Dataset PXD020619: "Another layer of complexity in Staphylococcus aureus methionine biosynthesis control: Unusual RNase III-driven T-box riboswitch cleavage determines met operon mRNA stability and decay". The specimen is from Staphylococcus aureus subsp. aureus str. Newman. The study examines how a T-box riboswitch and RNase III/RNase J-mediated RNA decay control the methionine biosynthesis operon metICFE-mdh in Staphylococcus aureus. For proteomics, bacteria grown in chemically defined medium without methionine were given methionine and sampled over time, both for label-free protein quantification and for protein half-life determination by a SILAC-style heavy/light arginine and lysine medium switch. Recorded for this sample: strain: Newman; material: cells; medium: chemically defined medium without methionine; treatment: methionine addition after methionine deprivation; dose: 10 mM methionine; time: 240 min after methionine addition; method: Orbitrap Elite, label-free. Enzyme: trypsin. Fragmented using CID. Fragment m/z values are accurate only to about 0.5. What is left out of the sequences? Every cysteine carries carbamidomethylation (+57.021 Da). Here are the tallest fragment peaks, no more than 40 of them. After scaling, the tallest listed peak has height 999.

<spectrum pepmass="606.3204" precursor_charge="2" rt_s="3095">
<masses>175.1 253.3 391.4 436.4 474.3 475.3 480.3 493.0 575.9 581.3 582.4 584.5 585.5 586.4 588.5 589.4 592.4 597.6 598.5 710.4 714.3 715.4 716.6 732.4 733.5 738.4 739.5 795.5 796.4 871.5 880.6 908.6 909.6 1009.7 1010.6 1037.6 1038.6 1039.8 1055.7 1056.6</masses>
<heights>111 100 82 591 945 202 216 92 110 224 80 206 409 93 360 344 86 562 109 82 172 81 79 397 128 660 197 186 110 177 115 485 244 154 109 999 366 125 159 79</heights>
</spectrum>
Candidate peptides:
  [Gln->pyro-Glu]-QVIREEGLER (fairly confident, 95%)
Mass error: -3.6 ppm
Protein: GMP synthase [glutamine-hydrolyzing] (guaA, A6QE71)
Protein positions: 421-430
Order taken from the database: Q1-R4
Peak assignments: 1037.6 is b9; 474.3 is y4; 738.4 is b6; 597.6 is parent-H2O(2+); 908.6 is b8; 732.4 is y6; 1038.6 is b9+i; 909.6 is b8+i; 480.3 is b4; 475.3 is y4+i; 739.5 is b6+i; 795.5 is b7; 871.5 is y7-NH3; 714.3 is y6-H2O; 733.5 is y6+i; 880.6 is a8; 175.1 is y1; 796.4 is b7+i; 592.4 is b5-NH3; 710.4 is a6